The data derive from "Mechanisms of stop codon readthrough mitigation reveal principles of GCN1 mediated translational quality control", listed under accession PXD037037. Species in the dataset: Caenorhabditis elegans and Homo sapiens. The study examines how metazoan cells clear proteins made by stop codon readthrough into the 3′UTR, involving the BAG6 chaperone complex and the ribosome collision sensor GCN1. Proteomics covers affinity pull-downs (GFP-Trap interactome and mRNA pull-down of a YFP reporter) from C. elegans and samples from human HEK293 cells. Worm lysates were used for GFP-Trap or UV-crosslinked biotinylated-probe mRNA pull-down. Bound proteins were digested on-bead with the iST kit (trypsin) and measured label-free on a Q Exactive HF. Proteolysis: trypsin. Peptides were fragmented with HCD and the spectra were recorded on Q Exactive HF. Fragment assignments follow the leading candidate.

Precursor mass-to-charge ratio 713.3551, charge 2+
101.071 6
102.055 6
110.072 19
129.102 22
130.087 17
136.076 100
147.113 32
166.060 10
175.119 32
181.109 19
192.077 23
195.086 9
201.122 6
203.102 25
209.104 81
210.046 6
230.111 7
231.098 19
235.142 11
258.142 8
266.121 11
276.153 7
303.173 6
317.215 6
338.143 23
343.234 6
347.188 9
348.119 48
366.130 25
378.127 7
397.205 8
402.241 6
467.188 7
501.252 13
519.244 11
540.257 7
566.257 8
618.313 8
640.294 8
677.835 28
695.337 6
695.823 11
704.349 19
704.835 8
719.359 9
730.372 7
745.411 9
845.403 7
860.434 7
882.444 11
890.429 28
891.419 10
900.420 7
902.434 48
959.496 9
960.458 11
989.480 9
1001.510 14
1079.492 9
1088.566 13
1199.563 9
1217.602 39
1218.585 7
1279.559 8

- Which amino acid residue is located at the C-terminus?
  Lysine, symbol K.

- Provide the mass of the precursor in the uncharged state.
  Using (m/z − 1.00728) × 2, the mass is 1424.696 Da.

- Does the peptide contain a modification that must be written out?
  No, none to report.

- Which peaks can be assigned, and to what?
  y(1) +K 147.113; y(2) +E 276.153; y(3) +A 347.188; y(6) +RLE 745.411; y(7) +D 860.434; y(8) +V 959.496; y(9) +E 1088.566; y(10) +E 1217.602; y(11)^2+ +H 677.835; b(2) +AH 209.104; b(3) +E 338.143; b(4) +E 467.188; b(5) +V 566.257; b(9) 1079.492; b(9)^2+ 540.257; b(11)^2+ +AE 640.294; y(1)-H2O 129.102; y(1)-NH3 130.087; y(2)-H2O 258.142; y(10)-H2O 1199.563; a(2) 181.109; p-H2O^2+ 704.349; p-NH3^2+ 704.835; imm E 102.055; imm H 110.072

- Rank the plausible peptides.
  AHEEVDRLEAEK, probability 0.99

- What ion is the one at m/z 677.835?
  The ion observed at m/z 677.835 is y(11)^2+. It represents the last 11 residues (HEEVDRLEAEK), charge 2+.

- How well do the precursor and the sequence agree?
  Using the theoretical m/z of 713.3521, one obtains an error of +4.3 ppm.